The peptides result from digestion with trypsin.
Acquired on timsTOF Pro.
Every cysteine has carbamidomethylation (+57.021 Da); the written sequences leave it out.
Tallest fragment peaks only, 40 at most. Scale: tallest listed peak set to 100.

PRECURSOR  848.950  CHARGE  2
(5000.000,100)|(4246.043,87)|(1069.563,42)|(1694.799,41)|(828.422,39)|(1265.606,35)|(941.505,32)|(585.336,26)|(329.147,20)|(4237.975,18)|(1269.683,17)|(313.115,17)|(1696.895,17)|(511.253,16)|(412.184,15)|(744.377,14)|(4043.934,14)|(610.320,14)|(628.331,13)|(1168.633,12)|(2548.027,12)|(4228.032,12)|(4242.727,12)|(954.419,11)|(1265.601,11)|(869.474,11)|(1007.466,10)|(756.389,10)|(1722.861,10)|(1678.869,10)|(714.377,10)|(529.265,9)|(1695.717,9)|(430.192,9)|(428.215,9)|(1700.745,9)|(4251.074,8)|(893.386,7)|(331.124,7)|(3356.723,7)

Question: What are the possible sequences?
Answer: VNDVTVQINEPAELR
Confidence: firm

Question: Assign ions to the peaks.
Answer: 585.34 -> y5, 714.38 -> y6, 828.42 -> y7, 941.51 -> y8, 1069.56 -> y9, 1168.63 -> y10, 1269.68 -> y11, 329.15 -> b3, 428.22 -> b4, 529.27 -> b5, 628.33 -> b6, 756.39 -> b7, 869.47 -> b8, 511.25 -> b5-H2O, 610.32 -> b6-H2O, 1696.90 -> precursor, 412.18 -> internal NEPA, 430.19 -> internal NDVT

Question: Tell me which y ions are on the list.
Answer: y5, y6, y7, y8, y9, y10 and y11.